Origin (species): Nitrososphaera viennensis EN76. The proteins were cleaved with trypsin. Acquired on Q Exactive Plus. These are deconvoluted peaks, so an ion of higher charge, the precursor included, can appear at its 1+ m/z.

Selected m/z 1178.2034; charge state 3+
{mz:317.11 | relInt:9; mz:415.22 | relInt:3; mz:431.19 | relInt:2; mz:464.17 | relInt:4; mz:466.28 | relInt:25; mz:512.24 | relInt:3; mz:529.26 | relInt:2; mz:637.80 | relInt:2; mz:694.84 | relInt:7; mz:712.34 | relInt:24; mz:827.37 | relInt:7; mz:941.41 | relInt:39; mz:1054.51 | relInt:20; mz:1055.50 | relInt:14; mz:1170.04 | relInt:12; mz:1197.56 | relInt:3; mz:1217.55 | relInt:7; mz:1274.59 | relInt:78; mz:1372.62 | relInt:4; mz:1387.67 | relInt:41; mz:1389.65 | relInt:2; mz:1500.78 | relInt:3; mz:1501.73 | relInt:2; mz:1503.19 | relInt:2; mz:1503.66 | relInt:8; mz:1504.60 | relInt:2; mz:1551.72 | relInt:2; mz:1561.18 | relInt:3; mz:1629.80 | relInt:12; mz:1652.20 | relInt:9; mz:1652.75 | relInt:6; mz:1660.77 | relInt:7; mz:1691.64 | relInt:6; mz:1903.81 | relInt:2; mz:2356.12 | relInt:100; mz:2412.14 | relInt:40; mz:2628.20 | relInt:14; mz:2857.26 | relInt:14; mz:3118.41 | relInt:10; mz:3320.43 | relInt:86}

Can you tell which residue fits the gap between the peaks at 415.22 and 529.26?
The separation is 114.04, consistent with asparagine (N) at residue mass 114.04.

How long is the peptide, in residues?
Its length is 29 residues.

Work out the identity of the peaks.
466.28 → y3
712.34 → y5
827.37 → y6
941.41 → y7
1054.51 → y8
1217.55 → y9
1274.59 → y10
637.80 → y10 2+
1387.67 → y11
1629.80 → y13
2412.14 → y19
2628.20 → y21
2857.26 → y23
3118.41 → y25
3320.43 → y27
415.22 → b4
529.26 → b5
1903.81 → b16
1197.56 → y19-H2O 2+
1652.20 → y27-NH3 2+
512.24 → b5-NH3
317.11 → SDN internal
464.17 → SDNF internal

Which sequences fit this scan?
* VISDNFNDTDYRFSNDEILGYLNDMDRYK [almost certain, 99%]

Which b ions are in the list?
b4, b5 and b16.

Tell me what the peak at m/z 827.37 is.
m/z 827.37 represents y6, namely the last 6 residues (DMDRYK), charge 1+.

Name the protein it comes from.
Uncharacterized protein (NVIE_012480, A0A060HPL3), residues 14 to 42.